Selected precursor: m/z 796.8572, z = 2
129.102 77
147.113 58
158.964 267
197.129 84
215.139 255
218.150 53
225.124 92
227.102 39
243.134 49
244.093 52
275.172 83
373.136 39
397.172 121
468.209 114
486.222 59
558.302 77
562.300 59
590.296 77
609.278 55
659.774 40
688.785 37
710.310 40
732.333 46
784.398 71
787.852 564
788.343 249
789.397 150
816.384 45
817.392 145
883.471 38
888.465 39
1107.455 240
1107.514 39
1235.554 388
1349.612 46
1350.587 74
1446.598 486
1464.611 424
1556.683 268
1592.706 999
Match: not identified

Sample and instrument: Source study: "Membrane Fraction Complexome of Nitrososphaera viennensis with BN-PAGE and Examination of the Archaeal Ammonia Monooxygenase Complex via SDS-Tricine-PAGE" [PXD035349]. Derived from Nitrososphaera viennensis EN76. Conditions of this sample: strain: EN76; material: membrane fraction; medium: freshwater medium with ammonium chloride and pyruvate; setting: continuous bioreactor culture; extract: n-dodecyl-beta-D-maltoside solubilised membrane proteins, gel bands. The protein sample was treated with trypsin for digestion. Data were collected on Q Exactive HF. Where isotope peaks gave a fragment's charge, it was converted to its singly charged m/z.